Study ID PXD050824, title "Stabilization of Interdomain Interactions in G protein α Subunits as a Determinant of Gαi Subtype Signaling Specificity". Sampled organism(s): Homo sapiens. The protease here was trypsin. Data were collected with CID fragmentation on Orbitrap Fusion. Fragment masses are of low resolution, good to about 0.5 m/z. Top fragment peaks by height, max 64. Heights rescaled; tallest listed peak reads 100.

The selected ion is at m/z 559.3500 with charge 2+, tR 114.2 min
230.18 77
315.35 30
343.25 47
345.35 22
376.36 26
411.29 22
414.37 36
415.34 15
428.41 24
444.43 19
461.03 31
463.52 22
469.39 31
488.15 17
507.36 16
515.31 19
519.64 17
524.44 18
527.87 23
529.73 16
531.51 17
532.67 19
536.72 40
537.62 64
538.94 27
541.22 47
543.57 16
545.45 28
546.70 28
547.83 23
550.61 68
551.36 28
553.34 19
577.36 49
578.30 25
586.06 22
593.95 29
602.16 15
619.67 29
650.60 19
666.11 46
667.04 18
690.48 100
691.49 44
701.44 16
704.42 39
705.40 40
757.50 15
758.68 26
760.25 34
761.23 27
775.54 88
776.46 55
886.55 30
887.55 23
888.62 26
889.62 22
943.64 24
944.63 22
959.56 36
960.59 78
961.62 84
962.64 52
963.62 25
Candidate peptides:
#1 [TMT6plex]-LAYLPVGR	secure
Chemical formula: C50[13C]4H89N12[15N]O12; Mass error: -0.3 ppm; Share of listed intensity explained: 33%; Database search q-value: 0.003; Protein's organism: Homo sapiens; Precursor neutral mass: 1116.685 Da; Order not shown by the fragments: P5-V6
Peak identities: 315.35 [a1], 343.25 [b1], 411.29 [y4-NH3], 414.37 [b2], 428.41 [y4], 541.22 [y5], 550.61 [parent-H2O 2+], 577.36 [b3], 690.48 [b4], 691.49 [b4 M+1], 704.42 [y6], 775.54 [y7], 776.46 [y7 M+1], 886.55 [b6], 943.64 [b7]